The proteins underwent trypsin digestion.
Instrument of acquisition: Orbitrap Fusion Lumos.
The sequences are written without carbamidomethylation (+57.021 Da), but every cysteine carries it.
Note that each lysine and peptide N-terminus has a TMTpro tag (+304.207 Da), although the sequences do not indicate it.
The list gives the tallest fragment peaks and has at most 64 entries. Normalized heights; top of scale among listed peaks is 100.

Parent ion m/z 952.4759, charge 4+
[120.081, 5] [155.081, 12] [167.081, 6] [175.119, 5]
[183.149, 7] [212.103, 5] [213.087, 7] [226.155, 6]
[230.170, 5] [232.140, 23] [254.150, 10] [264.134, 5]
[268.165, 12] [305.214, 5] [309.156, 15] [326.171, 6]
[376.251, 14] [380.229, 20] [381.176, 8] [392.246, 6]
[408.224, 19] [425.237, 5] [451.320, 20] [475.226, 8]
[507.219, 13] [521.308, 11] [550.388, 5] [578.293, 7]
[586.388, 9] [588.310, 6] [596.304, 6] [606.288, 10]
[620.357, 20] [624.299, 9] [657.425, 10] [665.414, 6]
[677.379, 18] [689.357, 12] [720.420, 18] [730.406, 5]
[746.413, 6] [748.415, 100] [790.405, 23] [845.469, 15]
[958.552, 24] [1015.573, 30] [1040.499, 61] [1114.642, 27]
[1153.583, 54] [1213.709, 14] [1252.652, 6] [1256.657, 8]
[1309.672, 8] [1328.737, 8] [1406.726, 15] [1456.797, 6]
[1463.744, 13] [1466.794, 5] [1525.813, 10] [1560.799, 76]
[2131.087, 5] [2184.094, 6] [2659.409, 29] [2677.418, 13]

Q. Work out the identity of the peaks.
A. 175.119 is y1 | 232.140 is y2 | 475.226 is y4 | 588.310 is y5 | 689.357 is y6 | 790.405 is y7 | 1040.499 is y9 | 1153.583 is y10 | 1252.652 is y11 | 1309.672 is y12 | 1406.726 is y13 | 1463.744 is y14 | 1560.799 is y15 | 2184.094 is y22 | 392.246 is b1 | 620.357 is b3 | 677.379 is b4 | 748.415 is b5 | 845.469 is b6 | 958.552 is b7 | 1015.573 is b8 | 1114.642 is b9 | 1213.709 is b10 | 1328.737 is b11 | 1456.797 is b12 | 730.406 is b5-H2O | 1525.813 is b13-H3PO4 | 720.420 is a5 | 155.081 is PG internal | 212.103 is GPG internal | 254.150 is VPG internal | 268.165 is PIG internal | 309.156 is PGPG internal | 381.176 is PPGE internal | 408.224 is PGPGV internal | 521.308 is PGPGVI internal | 305.214 is whole tag

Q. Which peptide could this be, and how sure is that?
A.
- SLDGAPIGVVDQS[Phospho]PPGEGSVPGPGVISYTTIQDGR, very likely, 95%
- SLDGAPIGVVDQSPPGEGS[Phospho]VPGPGVISYTTIQDGR, long shot, 5%

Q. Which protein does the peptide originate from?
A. Band 4.1-like protein 2 (Epb41l2, O70318), residues 543 to 577.